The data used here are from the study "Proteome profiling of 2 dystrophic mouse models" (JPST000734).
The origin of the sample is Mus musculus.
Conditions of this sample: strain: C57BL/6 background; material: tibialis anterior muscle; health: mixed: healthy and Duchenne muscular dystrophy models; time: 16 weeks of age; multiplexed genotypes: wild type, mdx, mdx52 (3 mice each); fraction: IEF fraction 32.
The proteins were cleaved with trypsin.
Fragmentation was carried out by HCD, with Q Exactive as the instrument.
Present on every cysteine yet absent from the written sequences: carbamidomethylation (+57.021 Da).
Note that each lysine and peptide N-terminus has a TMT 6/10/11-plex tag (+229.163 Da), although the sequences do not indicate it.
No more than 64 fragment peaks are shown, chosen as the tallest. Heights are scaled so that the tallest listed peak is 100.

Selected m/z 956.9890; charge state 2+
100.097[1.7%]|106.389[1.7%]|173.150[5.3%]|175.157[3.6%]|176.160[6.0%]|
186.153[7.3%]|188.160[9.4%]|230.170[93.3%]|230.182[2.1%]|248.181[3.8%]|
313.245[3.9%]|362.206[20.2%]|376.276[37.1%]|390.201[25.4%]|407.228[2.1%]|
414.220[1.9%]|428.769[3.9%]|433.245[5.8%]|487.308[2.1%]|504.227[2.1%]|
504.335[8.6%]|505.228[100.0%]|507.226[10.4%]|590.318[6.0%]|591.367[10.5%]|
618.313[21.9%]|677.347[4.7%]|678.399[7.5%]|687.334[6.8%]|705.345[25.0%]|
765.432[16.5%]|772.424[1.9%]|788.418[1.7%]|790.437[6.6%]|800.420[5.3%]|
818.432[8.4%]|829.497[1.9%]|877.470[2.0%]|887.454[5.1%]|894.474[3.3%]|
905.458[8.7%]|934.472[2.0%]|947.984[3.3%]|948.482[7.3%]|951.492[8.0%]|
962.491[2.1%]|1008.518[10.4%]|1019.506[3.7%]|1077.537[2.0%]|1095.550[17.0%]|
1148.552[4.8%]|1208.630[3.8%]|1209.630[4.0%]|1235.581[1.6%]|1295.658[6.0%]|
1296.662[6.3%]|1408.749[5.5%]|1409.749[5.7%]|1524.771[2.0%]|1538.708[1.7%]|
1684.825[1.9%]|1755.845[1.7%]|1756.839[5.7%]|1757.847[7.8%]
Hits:
1. CDLSLSGGESSSQK	confident
PTMs: only the fixed ones
Error: +1.1 ppm
Matched intensity: 84%
Cleavages seen: 13 of 13
Protein: Damage-control phosphatase ARMT1 (Armt1, A6H630)
Residues: 193-206
Observed mass: 1911.963 Da
Order not fixed by the main ion series: none
What each peak is: 505.23 is b2; 230.17 is cleaved tag; 376.28 is y1; 390.20 is b1; 705.35 is b4; 618.31 is b3; 362.21 is a1; 1095.55 is y9; 765.43 is y5; 591.37 is y3; 1008.52 is y8; 905.46 is b6; 504.34 is y2; 818.43 is b5; 951.49 is y7; 678.40 is y4; 948.48 is precursor-NH3 2+; 687.33 is b4-H2O; 790.44 is a5; 1296.66 is y11 isotope; 1295.66 is y11; 590.32 is a3; 1409.75 is y12 isotope; 1408.75 is y12; 800.42 is b5-H2O; 887.45 is b6-H2O; 1148.55 is b9; 677.35 is a4; 1209.63 is y10 isotope; 1208.63 is y10; 1019.51 is b8; 947.98 is precursor-H2O 2+; 894.47 is y6; 962.49 is b7; 487.31 is y2-NH3; 877.47 is a6; 934.47 is y7-NH3; 1077.54 is y9-H2O; 1235.58 is b10